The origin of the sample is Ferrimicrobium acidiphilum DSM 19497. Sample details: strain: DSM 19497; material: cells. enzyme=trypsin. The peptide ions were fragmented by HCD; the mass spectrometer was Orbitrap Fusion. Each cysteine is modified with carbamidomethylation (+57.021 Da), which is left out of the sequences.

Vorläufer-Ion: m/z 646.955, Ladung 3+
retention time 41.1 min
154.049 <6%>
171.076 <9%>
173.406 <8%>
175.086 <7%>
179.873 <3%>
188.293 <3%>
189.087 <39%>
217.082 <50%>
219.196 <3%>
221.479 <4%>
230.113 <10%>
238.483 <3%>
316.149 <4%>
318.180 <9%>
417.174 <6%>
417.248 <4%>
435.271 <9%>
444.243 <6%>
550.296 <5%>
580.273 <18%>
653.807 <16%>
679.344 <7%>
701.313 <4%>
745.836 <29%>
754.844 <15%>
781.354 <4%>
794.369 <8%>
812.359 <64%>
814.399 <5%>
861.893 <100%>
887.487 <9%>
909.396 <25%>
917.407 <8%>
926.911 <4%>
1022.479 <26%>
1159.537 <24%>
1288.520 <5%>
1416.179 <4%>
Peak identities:
| m/z | ion |
|---|---|
| 435.271 | y3 |
| 550.296 | y4 |
| 679.344 | y5 |
| 794.369 | y6 |
| 909.396 | y7 |
| 1022.479 | y8 |
| 1159.537 | y9 |
| 580.273 | y9++ |
| 653.807 | y10++ |
| 754.844 | y11++ |
| 812.359 | y12++ |
| 861.893 | y13++ |
| 217.082 | b2 |
| 316.149 | b3 |
| 745.836 | y11-H2O++ |
| 917.407 | y14-H2O++ |
| 189.087 | a2 |
| 417.174 | internal VDW[Oxidation] |
Match: SEVDW[Oxidation]FHIDDEDFLR
Assignment confidence: 90%
Modifications: oxidation on W5
Elemental formula: C87H119N21O30
Theoretical neutral mass: 1937.8432 Da
Explained intensity: 80%
Bond coverage: 11 of 14
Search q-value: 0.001
Species: Ferrimicrobium acidiphilum
Neutral mass: 1937.843 Da